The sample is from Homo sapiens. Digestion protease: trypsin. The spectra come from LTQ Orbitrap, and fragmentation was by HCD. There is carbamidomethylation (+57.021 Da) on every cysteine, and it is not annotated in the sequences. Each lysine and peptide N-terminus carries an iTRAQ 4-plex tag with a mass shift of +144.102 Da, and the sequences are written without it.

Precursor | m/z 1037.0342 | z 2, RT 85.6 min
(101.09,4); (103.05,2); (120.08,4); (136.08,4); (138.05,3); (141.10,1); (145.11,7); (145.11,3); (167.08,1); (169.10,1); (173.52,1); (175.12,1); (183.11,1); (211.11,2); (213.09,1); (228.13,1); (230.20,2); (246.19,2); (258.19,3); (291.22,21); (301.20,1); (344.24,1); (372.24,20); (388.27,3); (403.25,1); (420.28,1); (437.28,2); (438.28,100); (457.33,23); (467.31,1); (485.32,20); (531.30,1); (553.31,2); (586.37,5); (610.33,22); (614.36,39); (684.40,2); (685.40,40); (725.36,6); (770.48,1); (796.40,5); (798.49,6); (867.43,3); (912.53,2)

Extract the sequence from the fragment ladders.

Given a precursor m/z of 1037.0342 and a charge of 2+, the neutral mass equals 2072.054 Da.

y series | from C-terminus | start H2O + H+ (19.018):
y1 291.22: +272.20 = K(+144.10)
y2 438.28: +147.06 = F
y3 553.31: +115.03 = D
y4 610.33: +57.02 = G
y5 725.36: +115.03 = D
y6 796.40: +71.04 = A
y7 867.43: +71.03 = A
MH+ - last y ion: 1205.63 = an unresolved gap

b ladder as read from the N-terminus, with a proton (1.007) as the base:
b1 258.19: +257.18 = L/I with the terminal +144.10
b2 372.24: +114.05 = N
b3 485.32: +113.08 = L/I
b4 614.36: +129.04 = E
b5 685.40: +71.04 = A
b6 798.49: +113.09 = L/I
b7 912.53: +114.04 = N

Across the two ladders, b 912.53 to the complement of y 867.43: 294.11 = a gap that could be F + M(+15.99), or M + Y

Together the steps give LNLEALN[294.11]AADGDFK, with each open stretch written as its mass. L is written for L/I.

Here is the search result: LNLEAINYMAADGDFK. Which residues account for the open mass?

YM accounts for the 294.11 gap (calc. 294.104).
Total: 2072.049 Da calculated, 2072.054 Da from the precursor.

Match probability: 99%
Fragment ions:
120.08	immonium F
136.08	immonium Y
145.11	cleaved tag
228.13	int NL
230.20	a1
258.19	b1
291.22	y1
344.24	a2
372.24	b2
420.28	y2-H2O
438.28	y2
457.33	a3
467.31	b3-H2O
485.32	b3
553.31	y3
586.37	a4
610.33	y4
614.36	b4
685.40	b5
725.36	y5
796.40	y6
798.49	b6
867.43	y7
912.53	b7